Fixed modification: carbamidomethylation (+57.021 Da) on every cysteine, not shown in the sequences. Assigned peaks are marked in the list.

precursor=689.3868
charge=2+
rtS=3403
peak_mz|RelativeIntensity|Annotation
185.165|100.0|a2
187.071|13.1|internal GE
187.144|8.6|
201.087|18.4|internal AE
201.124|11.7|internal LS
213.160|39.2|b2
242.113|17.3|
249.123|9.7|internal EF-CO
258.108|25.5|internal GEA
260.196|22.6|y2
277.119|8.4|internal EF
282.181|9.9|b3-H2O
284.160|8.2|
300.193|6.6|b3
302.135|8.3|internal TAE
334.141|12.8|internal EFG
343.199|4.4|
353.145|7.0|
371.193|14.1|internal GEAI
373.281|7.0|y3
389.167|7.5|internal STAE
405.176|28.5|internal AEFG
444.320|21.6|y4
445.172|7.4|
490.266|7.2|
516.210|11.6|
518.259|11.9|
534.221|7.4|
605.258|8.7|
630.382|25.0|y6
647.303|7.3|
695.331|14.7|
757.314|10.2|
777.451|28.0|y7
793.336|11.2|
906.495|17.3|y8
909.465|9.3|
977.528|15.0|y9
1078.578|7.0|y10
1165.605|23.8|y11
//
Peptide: VLSTAEFGEAIIK (firm)
Modifications: none | Chemical formula: C63H104N14O20 | Theoretical neutral mass: 1376.7551 Da | Bond coverage: 9 of 12 | Protein match: Isocitrate dehydrogenase [NADP] (LMXM_32_2550, E9B494) | Residues: 406-418 | Precursor neutral mass: 1376.759 Da | Order taken from the database: V1-L2, G8-E9, I12-K13

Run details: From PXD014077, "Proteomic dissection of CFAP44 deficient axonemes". The sample was prepared from Leishmania mexicana MHOM/GT/2001/U1103. Sample details: strain: MHOM/GT/2001/U1103 Cas9 T7; material: flagellar skeletons (axonemes) of promastigotes; genotype: parental (Cas9 T7); extract: detergent- and salt-insoluble flagellar skeleton fraction. Proteolysis: trypsin. MS/MS on Q Exactive, fragmentation by HCD.